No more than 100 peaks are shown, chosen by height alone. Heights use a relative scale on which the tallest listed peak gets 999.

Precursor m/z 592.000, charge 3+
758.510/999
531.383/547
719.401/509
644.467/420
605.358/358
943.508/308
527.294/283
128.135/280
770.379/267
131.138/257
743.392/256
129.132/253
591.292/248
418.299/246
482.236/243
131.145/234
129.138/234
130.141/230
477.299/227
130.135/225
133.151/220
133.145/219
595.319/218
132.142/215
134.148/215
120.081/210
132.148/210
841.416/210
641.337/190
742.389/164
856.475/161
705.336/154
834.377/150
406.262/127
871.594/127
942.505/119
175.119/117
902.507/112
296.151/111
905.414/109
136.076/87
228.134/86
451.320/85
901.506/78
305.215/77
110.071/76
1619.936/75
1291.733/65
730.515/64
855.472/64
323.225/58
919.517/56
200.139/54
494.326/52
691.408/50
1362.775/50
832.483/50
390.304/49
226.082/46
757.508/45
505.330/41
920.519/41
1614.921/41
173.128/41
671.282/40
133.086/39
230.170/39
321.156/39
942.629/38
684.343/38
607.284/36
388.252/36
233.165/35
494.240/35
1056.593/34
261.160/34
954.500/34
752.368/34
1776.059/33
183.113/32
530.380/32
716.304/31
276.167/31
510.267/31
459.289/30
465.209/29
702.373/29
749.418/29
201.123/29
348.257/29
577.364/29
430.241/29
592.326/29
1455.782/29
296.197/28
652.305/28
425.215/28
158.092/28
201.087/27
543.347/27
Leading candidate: [TMTpro]-TAQNLSIFLGSYR (very strong, 99%)
Calculated monoisotopic mass: 1772.9746 Da; Cleavages seen: 11 of 12; Neutral mass: 1772.978 Da
Peak identities: {"120.081": "imm. F", "128.135": "reporter", "129.132": "reporter", "129.138": "reporter", "130.135": "reporter", "130.141": "reporter", "131.138": "reporter", "131.145": "reporter", "132.142": "reporter", "132.148": "reporter", "133.145": "reporter", "133.151": "reporter", "134.148": "reporter", "136.076": "imm. Y", "158.092": "y1-NH3+", "175.119": "y1+", "305.215": "intact tag", "321.156": "y2-NH3+", "406.262": "b1+", "425.215": "y3+", "459.289": "b2-H2O+", "465.209": "y4-NH3+", "477.299": "b2+", "482.236": "y4+", "577.364": "a3+", "595.319": "y5+", "605.358": "b3+", "691.408": "a4+", "702.373": "b4-NH3+", "719.401": "b4+", "742.389": "y6+", "832.483": "b5+", "855.472": "y7+", "901.506": "b6-H2O+", "919.517": "b6+", "920.519": "b6+ isotope", "942.505": "y8+"}

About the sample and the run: Derived from Rattus norvegicus. Conditions of this sample: material: hippocampus; time: aged (70 weeks old at start); tmt mix: ethanol gavage and water gavage rats; fraction: 5. Digest: trypsin. Measurements were performed with Q Exactive HF as the instrument.